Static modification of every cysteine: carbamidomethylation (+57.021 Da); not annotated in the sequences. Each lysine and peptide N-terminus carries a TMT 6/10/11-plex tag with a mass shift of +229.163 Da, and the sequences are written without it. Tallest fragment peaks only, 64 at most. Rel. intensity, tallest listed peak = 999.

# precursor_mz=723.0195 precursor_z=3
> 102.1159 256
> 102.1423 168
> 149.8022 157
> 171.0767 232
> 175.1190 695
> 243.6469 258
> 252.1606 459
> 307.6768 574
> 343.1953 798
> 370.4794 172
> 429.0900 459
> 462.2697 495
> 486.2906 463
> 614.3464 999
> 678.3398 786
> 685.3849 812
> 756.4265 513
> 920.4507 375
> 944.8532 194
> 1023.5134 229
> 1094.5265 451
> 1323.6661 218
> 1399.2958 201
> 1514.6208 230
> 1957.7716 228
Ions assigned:
- y1+ +R, 175.1190
- y4+ +TSV, 462.2697
- y6+ +SE, 678.3398
- y8+ +NQ, 920.4507
- y10+ +SS, 1094.5265
- b2+ +QQ, 486.2906
- b3+ +Q, 614.3464
- b4+ +A, 685.3849
- b5+ +A, 756.4265
First choice: QQQAATSESSNQSETSVR 0.99
Modifications: only the fixed ones
Chemical formula: C82[13C]4H144N27[15N]O37
Monoisotopic mass: 2166.0352 Da
Precursor error: +0.7 ppm

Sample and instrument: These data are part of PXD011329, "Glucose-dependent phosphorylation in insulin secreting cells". Material from Rattus norvegicus was analysed. Sample conditions: strain: INS-1E; material: cell lysate; medium: Krebs-Ringer bicarbonate HEPES buffer; extract: TiO2 phosphopeptide-enriched; multiplexed conditions: high glucose 16.7 mM and low glucose 2.5 mM at 5, 30 and 60 min. Cleaved with trypsin. These spectra were measured on LTQ Orbitrap Elite.